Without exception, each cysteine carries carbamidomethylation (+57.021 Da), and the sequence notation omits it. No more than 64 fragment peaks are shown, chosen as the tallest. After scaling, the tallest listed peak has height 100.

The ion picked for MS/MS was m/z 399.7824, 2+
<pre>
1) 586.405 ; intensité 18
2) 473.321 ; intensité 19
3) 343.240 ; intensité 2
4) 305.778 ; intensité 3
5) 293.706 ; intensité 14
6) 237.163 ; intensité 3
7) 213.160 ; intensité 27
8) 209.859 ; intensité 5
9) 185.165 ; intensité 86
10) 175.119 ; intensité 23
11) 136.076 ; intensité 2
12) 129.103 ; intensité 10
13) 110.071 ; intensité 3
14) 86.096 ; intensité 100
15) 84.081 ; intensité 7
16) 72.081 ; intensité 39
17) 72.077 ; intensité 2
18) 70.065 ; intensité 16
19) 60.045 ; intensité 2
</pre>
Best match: LVLGLKR
Match probability: 95%
PTMs: none
Molecular formula: C37H71N11O8
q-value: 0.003
Measured neutral mass: 797.550 Da
Order not fixed by the main ion series: G4-K6
Labelled peaks: {"immonium V": 72.081, "immonium K-NH3": 84.081, "immonium L/I": 86.096, "y1": 175.119, "a2": 185.165, "b2": 213.160, "y4²⁺": 237.163, "y5²⁺": 293.706, "y6²⁺": 343.240, "y4": 473.321, "y5": 586.405}

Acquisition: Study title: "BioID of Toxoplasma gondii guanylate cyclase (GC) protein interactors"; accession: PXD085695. Organism of origin: Toxoplasma gondii RH. Tachyzoites grown in HFF with 160 µM biotin for 18 h, lysed in RIPA; streptavidin magnetic bead capture, stringent washes, on-bead trypsin digestion; nanoLC-MS/MS on CSH C18 (2 h gradient), Q Exactive HF. Experimental condition: strain: RH; material: tachyzoites (purified from human foreskin fibroblasts); treatment: biotin 160 µM; time: 18 h; medium: D10 medium on human foreskin fibroblasts; extract: streptavidin pull-down of biotinylated proteins, on-bead trypsin digest. Cleavage enzyme: trypsin.